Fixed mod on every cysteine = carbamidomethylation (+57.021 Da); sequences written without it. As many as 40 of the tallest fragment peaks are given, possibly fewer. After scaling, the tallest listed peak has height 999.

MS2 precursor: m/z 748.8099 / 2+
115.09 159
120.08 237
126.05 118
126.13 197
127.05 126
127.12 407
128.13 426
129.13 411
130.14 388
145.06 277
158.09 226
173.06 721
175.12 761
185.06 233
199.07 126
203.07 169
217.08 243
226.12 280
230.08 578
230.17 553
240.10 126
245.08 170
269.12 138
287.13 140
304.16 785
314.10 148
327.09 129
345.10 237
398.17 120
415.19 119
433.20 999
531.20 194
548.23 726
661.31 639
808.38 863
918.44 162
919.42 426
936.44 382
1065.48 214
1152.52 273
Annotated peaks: y1 +R (175.12), y2 +E (304.16), y3 +E (433.20), y4 +D (548.23), y5 +I (661.31), y6 +F (808.38), y7 +Q (936.44), y8 +E (1065.48), y9 +S (1152.52), b2 +DG (173.06), b3 +G (230.08), b4 +D (345.10), y1-NH3 (158.09), y2-NH3 (287.13), y3-H2O (415.19), y4-NH3 (531.20), y7-NH3 (919.42), b4-H2O (327.09), a2 (145.06), int DS-H2O (185.06), int SE-H2O (199.07), int DS (203.07), int SE (217.08), int DE (245.08), immonium F (120.08)
Sequence: DGGDSEQFIDEER [65%]; DGGDSEQFLDEER [30%]
Neutral mass: 1495.605 Da

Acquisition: Derived from Homo sapiens. Recorded for this sample: material: induced sputum supernatant. Ion dissociation was performed by HCD.